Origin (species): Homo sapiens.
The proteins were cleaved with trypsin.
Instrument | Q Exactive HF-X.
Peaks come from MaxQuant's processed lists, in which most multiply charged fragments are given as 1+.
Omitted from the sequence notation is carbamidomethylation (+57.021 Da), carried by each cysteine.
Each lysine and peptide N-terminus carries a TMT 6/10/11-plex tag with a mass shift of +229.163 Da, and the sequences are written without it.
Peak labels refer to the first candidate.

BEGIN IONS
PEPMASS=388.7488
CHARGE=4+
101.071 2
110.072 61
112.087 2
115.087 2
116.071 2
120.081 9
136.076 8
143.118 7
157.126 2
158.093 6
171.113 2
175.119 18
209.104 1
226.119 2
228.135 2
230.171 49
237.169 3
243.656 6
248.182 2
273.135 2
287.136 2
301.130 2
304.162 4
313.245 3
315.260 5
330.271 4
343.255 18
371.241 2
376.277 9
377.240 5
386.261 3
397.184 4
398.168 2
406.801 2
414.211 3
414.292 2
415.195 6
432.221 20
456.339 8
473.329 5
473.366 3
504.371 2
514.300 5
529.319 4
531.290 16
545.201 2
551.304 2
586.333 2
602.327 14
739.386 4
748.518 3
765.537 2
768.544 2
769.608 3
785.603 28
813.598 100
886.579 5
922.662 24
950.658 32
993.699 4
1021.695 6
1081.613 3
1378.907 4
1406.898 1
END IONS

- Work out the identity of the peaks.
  {"imm(Q)": 101.07, "imm(H)": 110.07, "imm(R-NH3)": 112.09, "int AV-CO": 143.12, "y1-NH3": 158.09, "int AV": 171.11, "y1": 175.12, "int HA": 209.10, "int VQ": 228.14, "intact tag": 230.17, "y2-NH3": 287.14, "y2": 304.16, "a1": 315.26, "b1": 343.26, "y3-H2O": 414.21, "y3-NH3": 415.20, "y3": 432.22, "b2": 456.34, "y4": 531.29, "y5": 602.33, "y6": 739.39, "a3": 785.60, "b3": 813.60, "a4": 922.66, "b4": 950.66, "a5": 993.70, "b5": 1021.70}

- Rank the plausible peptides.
  LIKHAVQER [99%]

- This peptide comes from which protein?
  116 kDa U5 small nuclear ribonucleoprotein component (EFTUD2, Q15029), residues 242 to 250.

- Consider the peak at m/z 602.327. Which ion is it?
  The ion observed at m/z 602.327 is y5. It represents the last 5 residues (AVQER), charge 1+.

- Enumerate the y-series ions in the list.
  y1, y2, y3, y4, y5 and y6.

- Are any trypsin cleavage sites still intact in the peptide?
  1 in total, after K3.